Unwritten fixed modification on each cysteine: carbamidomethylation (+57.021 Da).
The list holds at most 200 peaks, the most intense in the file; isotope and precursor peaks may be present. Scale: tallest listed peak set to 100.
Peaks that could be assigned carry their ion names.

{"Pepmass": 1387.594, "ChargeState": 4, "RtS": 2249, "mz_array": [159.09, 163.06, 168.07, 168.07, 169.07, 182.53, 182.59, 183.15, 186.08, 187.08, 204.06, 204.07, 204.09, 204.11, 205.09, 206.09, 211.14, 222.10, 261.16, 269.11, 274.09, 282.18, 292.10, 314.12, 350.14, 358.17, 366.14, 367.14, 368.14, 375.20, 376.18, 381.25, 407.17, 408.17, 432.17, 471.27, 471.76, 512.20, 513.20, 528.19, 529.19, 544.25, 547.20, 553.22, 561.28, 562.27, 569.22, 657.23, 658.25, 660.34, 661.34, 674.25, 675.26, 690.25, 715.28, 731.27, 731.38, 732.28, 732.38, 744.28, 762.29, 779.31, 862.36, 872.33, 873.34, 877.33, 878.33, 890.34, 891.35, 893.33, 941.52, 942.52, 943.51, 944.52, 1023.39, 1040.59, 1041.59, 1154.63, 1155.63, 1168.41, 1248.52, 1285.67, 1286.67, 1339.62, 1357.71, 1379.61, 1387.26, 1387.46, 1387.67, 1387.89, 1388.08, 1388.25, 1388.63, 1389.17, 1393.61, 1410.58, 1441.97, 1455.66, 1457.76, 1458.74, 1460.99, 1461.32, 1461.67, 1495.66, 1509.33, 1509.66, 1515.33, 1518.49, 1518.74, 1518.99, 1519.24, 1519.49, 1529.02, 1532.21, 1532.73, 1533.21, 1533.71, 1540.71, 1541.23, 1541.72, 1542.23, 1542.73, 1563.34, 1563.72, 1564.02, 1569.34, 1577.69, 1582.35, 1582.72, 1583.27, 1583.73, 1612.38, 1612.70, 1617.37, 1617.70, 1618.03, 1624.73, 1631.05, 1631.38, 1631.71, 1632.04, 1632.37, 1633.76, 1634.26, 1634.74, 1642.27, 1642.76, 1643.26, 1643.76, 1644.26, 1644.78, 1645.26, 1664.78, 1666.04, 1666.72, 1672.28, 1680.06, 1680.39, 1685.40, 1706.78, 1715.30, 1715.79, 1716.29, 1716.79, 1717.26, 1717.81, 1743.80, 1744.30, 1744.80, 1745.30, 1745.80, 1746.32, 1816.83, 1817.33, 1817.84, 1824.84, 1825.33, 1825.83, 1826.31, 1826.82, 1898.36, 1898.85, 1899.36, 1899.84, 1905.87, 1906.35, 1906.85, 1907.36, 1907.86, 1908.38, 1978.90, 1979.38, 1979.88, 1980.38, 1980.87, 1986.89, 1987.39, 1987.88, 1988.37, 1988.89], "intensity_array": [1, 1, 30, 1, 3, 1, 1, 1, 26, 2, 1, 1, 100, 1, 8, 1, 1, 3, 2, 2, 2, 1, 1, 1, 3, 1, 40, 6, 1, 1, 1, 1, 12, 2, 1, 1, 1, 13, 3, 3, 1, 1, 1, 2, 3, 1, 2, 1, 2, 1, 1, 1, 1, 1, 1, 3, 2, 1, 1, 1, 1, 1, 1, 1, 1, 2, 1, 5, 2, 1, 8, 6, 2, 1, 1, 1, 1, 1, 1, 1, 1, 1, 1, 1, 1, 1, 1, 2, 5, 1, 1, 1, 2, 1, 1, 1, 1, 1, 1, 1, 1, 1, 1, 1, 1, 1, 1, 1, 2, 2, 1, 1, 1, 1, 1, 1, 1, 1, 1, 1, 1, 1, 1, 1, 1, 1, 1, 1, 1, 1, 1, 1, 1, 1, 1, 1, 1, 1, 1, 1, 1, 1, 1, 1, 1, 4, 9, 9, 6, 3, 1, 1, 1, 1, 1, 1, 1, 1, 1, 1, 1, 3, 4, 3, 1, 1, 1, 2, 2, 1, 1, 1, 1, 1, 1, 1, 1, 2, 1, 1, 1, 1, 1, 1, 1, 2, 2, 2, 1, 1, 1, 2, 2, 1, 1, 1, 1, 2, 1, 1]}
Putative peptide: unknown
Observed mass: 5546.347 Da

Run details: The proteins underwent trypsin digestion. Precursor fragmentation: HCD.